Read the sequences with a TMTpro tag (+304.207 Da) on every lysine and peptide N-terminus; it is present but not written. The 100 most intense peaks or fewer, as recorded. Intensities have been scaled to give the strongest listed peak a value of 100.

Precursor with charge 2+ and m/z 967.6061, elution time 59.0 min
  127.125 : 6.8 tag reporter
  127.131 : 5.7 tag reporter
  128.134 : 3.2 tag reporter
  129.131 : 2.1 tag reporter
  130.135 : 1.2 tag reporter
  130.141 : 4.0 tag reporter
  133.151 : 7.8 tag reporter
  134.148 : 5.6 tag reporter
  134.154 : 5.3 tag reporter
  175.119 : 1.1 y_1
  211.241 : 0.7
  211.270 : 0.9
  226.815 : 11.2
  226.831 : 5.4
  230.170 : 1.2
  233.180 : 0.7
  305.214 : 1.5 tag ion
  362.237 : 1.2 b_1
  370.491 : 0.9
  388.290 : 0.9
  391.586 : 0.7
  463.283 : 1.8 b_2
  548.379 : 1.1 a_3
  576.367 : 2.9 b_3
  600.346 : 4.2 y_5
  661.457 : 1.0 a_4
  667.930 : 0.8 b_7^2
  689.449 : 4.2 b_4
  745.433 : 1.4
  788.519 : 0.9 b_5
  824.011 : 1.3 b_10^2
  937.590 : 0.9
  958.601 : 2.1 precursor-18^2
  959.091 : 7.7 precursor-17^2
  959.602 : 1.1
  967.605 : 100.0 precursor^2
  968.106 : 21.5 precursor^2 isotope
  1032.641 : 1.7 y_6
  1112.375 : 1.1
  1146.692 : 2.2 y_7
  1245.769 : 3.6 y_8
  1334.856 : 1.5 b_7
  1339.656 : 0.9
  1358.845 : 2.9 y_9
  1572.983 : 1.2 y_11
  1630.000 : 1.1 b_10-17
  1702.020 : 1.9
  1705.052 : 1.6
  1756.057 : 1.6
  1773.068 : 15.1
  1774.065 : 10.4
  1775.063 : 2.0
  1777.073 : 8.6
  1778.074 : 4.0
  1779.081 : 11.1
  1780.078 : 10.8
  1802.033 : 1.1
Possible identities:
#1 GTLIVNKPQSLR (confident, 99%)
Molecular formula: C74[13C]14H154N20[15N]4O23 | Theoretical neutral mass: 1933.1970 Da | Share of listed intensity explained: 68% | Order taken from the database: P8-S10

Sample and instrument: Digestion: trypsin. For these measurements the instrument was Orbitrap Fusion Lumos.